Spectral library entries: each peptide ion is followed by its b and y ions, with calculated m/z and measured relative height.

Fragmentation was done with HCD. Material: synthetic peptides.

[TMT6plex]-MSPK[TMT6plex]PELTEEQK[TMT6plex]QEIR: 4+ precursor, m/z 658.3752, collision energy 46
175.119 97 y1
288.203 100 y2
361.211 72 b1
417.246 8 y3
430.240 9 y8+++
448.243 74 b2
451.785 72 y5++
515.814 7 y6++
545.295 16 b3
564.828 63 b6++
580.335 6 y7++
621.370 20 b7++
644.857 3 y8++
671.894 8 b8++
695.380 7 y9++
696.068 4 y13+++
728.419 11 y14+++
736.415 15 b9++
738.752 3 b13+++
751.922 11 y10++
757.430 4 y15+++
781.766 4 b14+++
800.936 10 b10++
864.970 30 y12++
902.553 10 b4
1030.621 9 y6
1159.663 17 y7
1288.706 8 y8
1389.754 8 y9
1502.838 6 y10
1728.933 16 y12

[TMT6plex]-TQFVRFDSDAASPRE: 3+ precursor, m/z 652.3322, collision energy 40
148.060 5 y1
304.162 3 y2
331.218 16 b1
401.214 22 y3
431.261 26 b5++
459.276 55 b2
488.246 14 y4
504.795 4 b6++
559.283 18 y5
562.309 67 b7++
605.825 8 b8++
606.345 66 b3
625.792 1 y11++
630.321 96 y6
663.338 100 b9++
675.326 2 y12++
698.857 34 b10++
705.413 22 b4
734.375 24 b11++
745.348 11 y7
748.860 5 y13++
777.891 16 b12++
812.889 6 y14++
826.418 5 b13++
832.380 39 y8
947.406 14 y9
1094.475 11 y10
1396.706 1 b10

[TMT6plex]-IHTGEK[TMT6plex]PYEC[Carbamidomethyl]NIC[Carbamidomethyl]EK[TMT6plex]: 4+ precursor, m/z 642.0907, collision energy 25
333.178 18 y3++
343.254 1 b1
375.566 4 b6+++
376.276 19 y1
384.216 2 b5++
389.720 7 y4++
446.742 1 y5++
462.271 2 b8+++
480.313 3 b2
505.318 35 y2
526.757 2 y6++
558.629 14 b10+++
562.845 26 b6++
596.643 86 b11+++
634.338 61 b12+++
665.349 100 y3
687.681 10 b13+++
692.903 4 b8++
721.336 4 y9++
730.696 5 b14+++
757.424 12 b9++
767.425 1 b5
778.433 9 y4
837.440 8 b10++
892.476 3 y5
894.461 46 b11++
951.003 21 b12++
1031.019 1 b13++
1052.507 2 y6

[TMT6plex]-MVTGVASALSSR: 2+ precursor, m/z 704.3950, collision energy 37
175.119 42 y1
262.151 8 y2
349.183 8 y3
361.211 100 b1
460.279 53 b2
462.267 6 y4
533.304 8 y5
561.327 21 b3
618.348 40 b4
620.336 12 y6
691.373 22 y7
717.417 45 b5
788.454 31 b6
790.442 8 y8
847.463 42 y9
875.486 29 b7
946.523 37 b8
948.511 81 y10
1047.579 77 y11
1059.607 16 b9
1146.639 8 b10

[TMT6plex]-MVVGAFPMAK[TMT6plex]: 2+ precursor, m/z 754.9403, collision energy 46
361.211 100 b1
376.276 23 y1
447.313 24 y2
460.279 61 b2
559.348 22 b3
578.353 9 y3
616.369 54 b4
675.406 42 y4
687.406 32 b5
822.474 7 y5
834.474 8 b6
893.512 1 y6
950.533 3 y7
1049.602 1 y8

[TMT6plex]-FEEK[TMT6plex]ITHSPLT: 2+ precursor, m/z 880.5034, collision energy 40
233.150 21 y2
330.202 30 y3
377.239 42 b1
417.234 11 y4
506.281 58 b2
553.337 70 b5++
603.860 100 b6++
635.324 69 b3
672.390 76 b7++
715.906 37 b8++
764.432 27 b9++
820.974 8 b10++
992.582 62 b4
1105.666 28 b5
1206.714 23 b6